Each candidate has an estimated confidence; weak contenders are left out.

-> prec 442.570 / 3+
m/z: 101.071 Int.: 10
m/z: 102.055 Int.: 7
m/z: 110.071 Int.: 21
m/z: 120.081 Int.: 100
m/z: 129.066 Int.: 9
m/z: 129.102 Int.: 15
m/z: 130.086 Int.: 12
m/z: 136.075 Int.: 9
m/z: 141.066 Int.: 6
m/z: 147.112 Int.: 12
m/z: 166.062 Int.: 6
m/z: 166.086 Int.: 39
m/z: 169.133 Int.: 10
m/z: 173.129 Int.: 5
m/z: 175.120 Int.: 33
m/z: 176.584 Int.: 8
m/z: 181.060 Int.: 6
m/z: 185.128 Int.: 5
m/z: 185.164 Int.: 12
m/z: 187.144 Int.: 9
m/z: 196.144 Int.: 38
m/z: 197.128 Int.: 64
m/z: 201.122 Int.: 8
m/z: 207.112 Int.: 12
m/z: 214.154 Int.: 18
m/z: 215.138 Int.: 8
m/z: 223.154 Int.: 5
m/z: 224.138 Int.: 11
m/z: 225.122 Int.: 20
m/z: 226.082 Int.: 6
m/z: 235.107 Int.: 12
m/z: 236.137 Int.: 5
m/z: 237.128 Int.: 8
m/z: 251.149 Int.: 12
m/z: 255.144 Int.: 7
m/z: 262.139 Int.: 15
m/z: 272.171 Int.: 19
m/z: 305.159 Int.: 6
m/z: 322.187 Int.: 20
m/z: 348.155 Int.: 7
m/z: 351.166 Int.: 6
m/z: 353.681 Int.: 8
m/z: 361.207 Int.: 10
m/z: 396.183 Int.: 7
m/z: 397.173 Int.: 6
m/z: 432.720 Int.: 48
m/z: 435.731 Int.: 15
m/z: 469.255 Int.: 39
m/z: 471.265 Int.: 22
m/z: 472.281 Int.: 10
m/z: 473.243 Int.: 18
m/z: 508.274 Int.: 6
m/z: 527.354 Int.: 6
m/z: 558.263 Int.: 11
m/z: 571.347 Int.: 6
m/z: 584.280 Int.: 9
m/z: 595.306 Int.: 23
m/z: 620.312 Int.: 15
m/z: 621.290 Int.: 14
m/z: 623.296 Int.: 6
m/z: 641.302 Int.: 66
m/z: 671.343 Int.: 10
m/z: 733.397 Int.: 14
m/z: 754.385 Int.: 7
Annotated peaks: 175.120 [y1 +R]; 272.171 [y2 +P]; 473.243 [y4 +SN]; 237.128 [y4²⁺]; 620.312 [y5 +F]; 733.397 [y6 +L]; 435.731 [y7²⁺ +H]; 255.144 [y2-NH3]; 226.082 [b2-H2O]; 102.055 [a1]; 110.071 [H immonium]; 120.081 [F immonium]
Leading candidate: ENLVHLFSNPR (0.99)
PTMs: none
Elemental formula: C59H92N18O17
Calculated monoisotopic mass: 1324.6888 Da
Intensity explained: 26%
Backbone bonds with an ion: 6 of 10
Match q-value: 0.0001
Observed mass: 1324.688 Da
Probably co-isolated: QLGDFFR, charge 2, m/z 441.73; its peaks: 322.187 [y2]; 469.255 [y3]; 584.280 [y4]; 641.302 [y5]; 754.385 [y6]

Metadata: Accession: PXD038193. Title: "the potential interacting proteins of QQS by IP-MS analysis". Organism(s): Arabidopsis thaliana. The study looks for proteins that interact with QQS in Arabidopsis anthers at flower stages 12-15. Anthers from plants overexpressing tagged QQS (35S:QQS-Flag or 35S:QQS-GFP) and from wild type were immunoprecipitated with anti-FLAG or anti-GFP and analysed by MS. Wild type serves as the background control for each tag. Cleaved with trypsin. Fragmentation was carried out by HCD, with LTQ as the instrument.